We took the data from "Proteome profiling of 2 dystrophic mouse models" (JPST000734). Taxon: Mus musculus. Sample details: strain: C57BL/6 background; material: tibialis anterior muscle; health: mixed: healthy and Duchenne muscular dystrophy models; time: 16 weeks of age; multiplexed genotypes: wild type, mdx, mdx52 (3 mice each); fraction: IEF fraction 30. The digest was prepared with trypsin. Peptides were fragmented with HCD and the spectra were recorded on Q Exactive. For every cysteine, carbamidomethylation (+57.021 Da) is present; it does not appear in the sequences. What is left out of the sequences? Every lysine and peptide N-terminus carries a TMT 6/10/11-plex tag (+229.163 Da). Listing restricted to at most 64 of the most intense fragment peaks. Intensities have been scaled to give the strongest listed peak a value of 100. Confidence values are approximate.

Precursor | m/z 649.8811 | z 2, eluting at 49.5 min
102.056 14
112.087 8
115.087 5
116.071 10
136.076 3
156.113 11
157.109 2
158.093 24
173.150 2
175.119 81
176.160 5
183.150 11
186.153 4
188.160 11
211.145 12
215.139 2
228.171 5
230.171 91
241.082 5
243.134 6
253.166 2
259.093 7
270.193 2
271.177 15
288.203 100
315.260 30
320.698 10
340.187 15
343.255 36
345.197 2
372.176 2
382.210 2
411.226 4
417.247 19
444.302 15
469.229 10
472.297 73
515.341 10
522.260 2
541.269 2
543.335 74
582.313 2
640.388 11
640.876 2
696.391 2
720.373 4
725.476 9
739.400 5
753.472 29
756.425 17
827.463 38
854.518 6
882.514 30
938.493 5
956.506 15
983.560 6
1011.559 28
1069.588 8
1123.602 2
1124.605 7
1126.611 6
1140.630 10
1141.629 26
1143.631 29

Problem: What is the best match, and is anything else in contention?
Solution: LEAPLEELR - 99%

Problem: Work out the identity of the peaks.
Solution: 102.056 = Imm-E; 112.087 = Imm-R-17; 157.109 = y_1-18; 158.093 = y_1-17; 175.119 = y_1; 183.150 = int PL-28; 211.145 = int PL; 215.139 = int LE-28; 230.171 = tag ion; 241.082 = int EE-18; 243.134 = int LE; 259.093 = int EE; 270.193 = y_2-18; 271.177 = y_2-17; 288.203 = y_2; 315.260 = a_1; 340.187 = int PLE; 343.255 = b_1; 372.176 = int LEE; 411.226 = int EAPL; 417.247 = y_3; 444.302 = a_2; 469.229 = int PLEE; 472.297 = b_2; 515.341 = a_3; 543.335 = b_3; 582.313 = int PLEEL; 640.388 = b_4; 640.876 = p-18^2; 725.476 = a_5; 739.400 = y_6-17; 753.472 = b_5; 756.425 = y_6; 827.463 = y_7; 854.518 = a_6; 882.514 = b_6; 938.493 = y_8-18; 956.506 = y_8; 983.560 = a_7; 1011.559 = b_7